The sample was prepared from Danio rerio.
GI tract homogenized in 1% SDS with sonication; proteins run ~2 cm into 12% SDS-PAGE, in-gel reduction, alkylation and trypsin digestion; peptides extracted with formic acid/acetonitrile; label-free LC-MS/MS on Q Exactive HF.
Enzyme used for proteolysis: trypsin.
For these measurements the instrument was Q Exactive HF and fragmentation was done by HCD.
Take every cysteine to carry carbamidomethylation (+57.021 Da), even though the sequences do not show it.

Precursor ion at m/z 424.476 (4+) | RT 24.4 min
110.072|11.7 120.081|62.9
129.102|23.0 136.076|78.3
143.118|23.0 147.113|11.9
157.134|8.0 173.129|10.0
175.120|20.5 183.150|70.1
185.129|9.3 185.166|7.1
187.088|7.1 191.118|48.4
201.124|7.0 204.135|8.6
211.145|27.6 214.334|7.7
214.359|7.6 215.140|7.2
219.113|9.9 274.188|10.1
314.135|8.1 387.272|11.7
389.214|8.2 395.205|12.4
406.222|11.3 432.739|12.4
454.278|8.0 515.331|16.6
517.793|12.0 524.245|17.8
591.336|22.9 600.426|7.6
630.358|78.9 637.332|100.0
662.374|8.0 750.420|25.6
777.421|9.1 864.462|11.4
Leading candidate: LASEPYGITTAHHLGK, probability 0.99
Chemical formula: C76H119N21O23; Explained intensity: 27%; Protein: NAD(P)H dehydrogenase [quinone] 1 (nqo1, A0A2R8PW65); Position in protein: 261-276; Stretches of unproven order: L1-A2, S3-Y6, G7-I8, H13-L14
Annotation: y1+ at 147.113 | y2+ at 204.135 | y4+ at 454.278 | y5+ at 591.336 | y6+ at 662.374 | y8+ at 864.462 | y8++ at 432.739 | y10++ at 517.793 | b2+ at 185.129 | y1-H2O+ at 129.102 | a2+ at 157.134 | internal SEP at 314.135 | Imm-H at 110.072 | Imm-Y at 136.076